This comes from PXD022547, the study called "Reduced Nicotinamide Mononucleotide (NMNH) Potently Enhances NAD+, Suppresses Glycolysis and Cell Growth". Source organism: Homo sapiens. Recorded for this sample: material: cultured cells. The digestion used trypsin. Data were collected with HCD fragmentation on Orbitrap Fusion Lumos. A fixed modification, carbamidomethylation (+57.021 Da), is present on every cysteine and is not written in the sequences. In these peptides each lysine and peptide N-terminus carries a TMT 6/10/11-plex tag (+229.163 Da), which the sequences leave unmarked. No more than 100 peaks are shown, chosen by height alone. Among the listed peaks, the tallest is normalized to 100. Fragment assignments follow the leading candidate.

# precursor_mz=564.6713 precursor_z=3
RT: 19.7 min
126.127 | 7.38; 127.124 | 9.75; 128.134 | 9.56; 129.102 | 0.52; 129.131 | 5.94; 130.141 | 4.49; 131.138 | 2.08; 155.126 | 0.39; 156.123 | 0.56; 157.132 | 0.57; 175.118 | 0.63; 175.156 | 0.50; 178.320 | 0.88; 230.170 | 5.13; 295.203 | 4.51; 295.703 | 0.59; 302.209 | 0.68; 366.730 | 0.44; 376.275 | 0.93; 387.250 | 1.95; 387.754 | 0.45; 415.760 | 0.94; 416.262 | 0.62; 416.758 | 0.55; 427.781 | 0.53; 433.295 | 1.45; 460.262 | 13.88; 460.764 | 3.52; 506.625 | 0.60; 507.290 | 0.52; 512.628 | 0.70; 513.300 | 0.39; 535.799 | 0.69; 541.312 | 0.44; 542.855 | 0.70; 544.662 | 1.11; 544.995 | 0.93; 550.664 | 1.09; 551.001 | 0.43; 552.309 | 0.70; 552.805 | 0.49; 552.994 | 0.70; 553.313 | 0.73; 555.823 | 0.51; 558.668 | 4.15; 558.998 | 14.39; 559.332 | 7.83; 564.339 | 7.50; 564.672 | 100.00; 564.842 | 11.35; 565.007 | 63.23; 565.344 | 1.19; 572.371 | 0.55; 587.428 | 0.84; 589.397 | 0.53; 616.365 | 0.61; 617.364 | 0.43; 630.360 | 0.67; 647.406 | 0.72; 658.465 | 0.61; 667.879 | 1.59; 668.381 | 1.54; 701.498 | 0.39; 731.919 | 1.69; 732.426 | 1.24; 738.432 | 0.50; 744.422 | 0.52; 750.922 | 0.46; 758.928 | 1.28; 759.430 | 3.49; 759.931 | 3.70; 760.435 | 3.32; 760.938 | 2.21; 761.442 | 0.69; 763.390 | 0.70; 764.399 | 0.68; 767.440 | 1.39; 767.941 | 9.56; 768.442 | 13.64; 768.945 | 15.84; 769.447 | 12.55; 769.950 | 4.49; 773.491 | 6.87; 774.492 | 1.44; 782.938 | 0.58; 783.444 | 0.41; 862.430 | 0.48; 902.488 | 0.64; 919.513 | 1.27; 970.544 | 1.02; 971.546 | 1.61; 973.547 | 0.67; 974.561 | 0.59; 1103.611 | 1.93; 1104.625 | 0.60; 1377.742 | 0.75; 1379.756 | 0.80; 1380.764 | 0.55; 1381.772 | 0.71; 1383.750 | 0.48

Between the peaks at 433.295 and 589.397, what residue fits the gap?
Gap of 156.102 observed, consistent with residue mass 156.101 for arginine (R).

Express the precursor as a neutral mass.
1690.992 Da, found by subtracting 1.00728 from the m/z and multiplying the difference by 3.

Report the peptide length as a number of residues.
It has 10 residues.

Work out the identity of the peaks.
376.28 = y1+ +K, 433.30 = y2+ +G, 589.40 = y3+ +R, 295.20 = y3++, 919.51 = y7+, 460.26 = y7++, 587.43 = b1+ +K, 658.47 = b2+ +A, 773.49 = b3+ +D, 387.25 = b3++, 1103.61 = b7+, 552.31 = b7++, 630.36 = b8++ +R, 572.37 = y3-NH3+, 744.42 = y5-NH3+, 902.49 = y7-NH3+, 558.67 = precursor-H2O+++, 559.00 = precursor-NH3+++, 564.67 = precursor+++, 230.17 = whole tag, 126.13 = reporter ion, 127.12 = reporter ion, 128.13 = reporter ion, 129.13 = reporter ion, 130.14 = reporter ion, 131.14 = reporter ion, 295.70 = y3++ 13C, 387.75 = b3++ 13C, 460.76 = y7++ 13C, 552.81 = b7++ 13C, 559.33 = precursor-NH3+++ 13C, 565.01 = precursor+++ 13C, 565.34 = precursor+++ 13C2, 774.49 = b3+ 13C

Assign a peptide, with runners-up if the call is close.
1. KADSAGDRGK	secure

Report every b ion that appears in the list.
b1, b2, b3, b7 and b8.

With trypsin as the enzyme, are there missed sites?
2 altogether: after K1 and R8.

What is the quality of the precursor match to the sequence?
Compared with the calculated m/z (564.6718), the error amounts to -0.8 ppm.

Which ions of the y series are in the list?
y1, y2, y3 and y7.